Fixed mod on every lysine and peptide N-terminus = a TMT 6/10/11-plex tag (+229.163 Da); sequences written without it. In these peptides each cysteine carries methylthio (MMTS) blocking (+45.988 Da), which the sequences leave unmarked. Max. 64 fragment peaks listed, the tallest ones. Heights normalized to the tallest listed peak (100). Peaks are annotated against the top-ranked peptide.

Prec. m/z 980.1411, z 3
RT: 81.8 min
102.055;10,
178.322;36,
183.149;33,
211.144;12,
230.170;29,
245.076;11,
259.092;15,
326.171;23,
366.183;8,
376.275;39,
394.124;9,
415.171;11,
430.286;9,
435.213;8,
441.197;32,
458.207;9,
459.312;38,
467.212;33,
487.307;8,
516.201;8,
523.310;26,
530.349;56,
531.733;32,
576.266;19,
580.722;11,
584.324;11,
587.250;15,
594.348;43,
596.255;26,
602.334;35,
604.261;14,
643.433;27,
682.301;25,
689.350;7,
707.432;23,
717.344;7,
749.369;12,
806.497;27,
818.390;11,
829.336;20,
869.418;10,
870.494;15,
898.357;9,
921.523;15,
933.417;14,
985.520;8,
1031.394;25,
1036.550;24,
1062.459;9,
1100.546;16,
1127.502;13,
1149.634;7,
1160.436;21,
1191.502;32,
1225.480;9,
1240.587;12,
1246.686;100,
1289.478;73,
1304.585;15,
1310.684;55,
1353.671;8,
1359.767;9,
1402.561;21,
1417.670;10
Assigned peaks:
376.275 y1 +K
523.310 y2 +M(ox)
594.348 y3 +A
707.432 y4 +L
870.494 y5 +Y
985.520 y6 +D
1100.546 y7 +D
1310.684 y9 +PI
430.286 b2 +SL
487.307 b3 +G
602.334 b4 +D
749.369 b5 +M(ox)
1031.394 b7 +S(ph)D
1160.436 b8 +E
1289.478 b9 +E
1402.561 b10 +L
530.349 y3-CH4SO
643.433 y4-CH4SO
806.497 y5-CH4SO
921.523 y6-CH4SO
1036.550 y7-CH4SO
1149.634 y8-CH4SO
1246.686 y9-CH4SO
1359.767 y10-CH4SO
584.324 b4-H2O
818.390 b6-H3PO4
898.357 b6-H2O
933.417 b7-H3PO4
1062.459 b8-H3PO4
1191.502 b9-H3PO4
1225.480 b9-CH4SO
1304.585 b10-H3PO4
1417.670 b11-H3PO4
459.312 a3
183.149 internal LP-CO
211.144 internal LP
245.076 internal DE
259.092 internal EE
326.171 internal PID
394.124 internal DDY
441.197 internal PIDD
604.261 internal PIDDY
717.344 internal PIDDYL
102.055 imm. E
230.170 cleaved tag
Leading candidate: SLGDM(ox)S(ph)DEELLLPIDDYLAM(ox)K (favoured); else S(ph)LGDM(ox)SDEELLLPIDDYLAM(ox)K (outside chance)
The doubt is over which residue is modified.
Protein: Titin (Ttn, A2ASS6)
Position in protein: 33875-33895
Protein's organism: Mus musculus

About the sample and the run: Sample from Mus musculus. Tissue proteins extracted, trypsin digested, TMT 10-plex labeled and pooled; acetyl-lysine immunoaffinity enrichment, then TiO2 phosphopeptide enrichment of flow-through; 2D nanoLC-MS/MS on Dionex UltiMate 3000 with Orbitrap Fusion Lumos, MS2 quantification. Sample conditions: strain: C57BL/6J; material: quadriceps muscle; extract: TiO2 phosphopeptide enrichment (acetyl-lysine flow-through); sex: female; mixed groups: young, aged, aged + Corylin, pooled reference. The proteins had been digested by trypsin. Spectra were acquired on Orbitrap Fusion Lumos.